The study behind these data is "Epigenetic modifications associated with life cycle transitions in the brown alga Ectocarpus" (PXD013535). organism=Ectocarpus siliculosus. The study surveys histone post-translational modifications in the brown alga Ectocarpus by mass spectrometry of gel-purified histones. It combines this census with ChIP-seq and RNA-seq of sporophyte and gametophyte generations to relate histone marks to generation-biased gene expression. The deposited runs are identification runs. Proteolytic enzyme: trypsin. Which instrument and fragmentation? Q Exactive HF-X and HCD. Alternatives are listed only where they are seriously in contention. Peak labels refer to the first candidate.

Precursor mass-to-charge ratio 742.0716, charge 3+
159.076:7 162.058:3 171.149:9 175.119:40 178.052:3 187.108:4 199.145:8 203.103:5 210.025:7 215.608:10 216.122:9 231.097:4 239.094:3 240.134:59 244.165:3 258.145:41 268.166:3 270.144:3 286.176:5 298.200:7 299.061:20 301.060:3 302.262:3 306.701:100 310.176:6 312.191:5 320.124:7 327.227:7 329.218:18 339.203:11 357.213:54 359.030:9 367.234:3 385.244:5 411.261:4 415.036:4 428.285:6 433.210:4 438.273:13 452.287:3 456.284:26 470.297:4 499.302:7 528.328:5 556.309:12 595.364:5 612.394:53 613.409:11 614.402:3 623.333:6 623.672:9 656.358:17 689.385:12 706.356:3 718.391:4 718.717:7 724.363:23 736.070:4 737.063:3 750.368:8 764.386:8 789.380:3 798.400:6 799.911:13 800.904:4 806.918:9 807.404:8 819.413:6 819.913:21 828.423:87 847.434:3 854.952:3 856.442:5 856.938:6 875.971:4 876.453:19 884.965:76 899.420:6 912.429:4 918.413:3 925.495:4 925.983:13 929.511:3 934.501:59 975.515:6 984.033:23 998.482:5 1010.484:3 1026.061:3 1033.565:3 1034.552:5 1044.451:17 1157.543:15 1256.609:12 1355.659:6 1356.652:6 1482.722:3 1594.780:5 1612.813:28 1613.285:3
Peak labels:
175.119  y1
612.394  y5
306.701  y5^2
799.911  y14^2
828.423  y15^2
884.965  y16^2
934.501  y17^2
984.033  y18^2
656.358  y18^3
1033.565  y19^2
689.385  y19^3
718.391  y20^3
159.076  b2
258.145  b3
357.213  b4
456.284  b5
1612.813  b16
595.364  y5-NH3
819.413  y15-H2O^2
819.913  y15-NH3^2
876.453  y16-NH3^2
925.495  y17-H2O^2
925.983  y17-NH3^2
975.515  y18-NH3^2
240.134  b3-H2O
339.203  b4-H2O
438.273  b5-H2O
798.400  b16-NH3^2
329.218  a4
428.285  a5
736.070  precursor-H2O^3
171.149  int(VV-CO)
187.108  int(SV)
199.145  int(VV)
268.166  int(SVV-H2O)
286.176  int(SVV)
385.244  int(SVVV)
Interpretation: ASVVVIGATNRPNSMDPALRR
Confidence: good, 90%
Mods: none
Chemical formula: C93H162N32O29S
Calculated monoisotopic mass: 2223.1906 Da
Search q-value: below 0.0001
Source protein: Uncharacterized protein (Esi_0010_0010, D8LBW0)
Taxon: Ectocarpus siliculosus
Precursor neutral mass: 2223.193 Da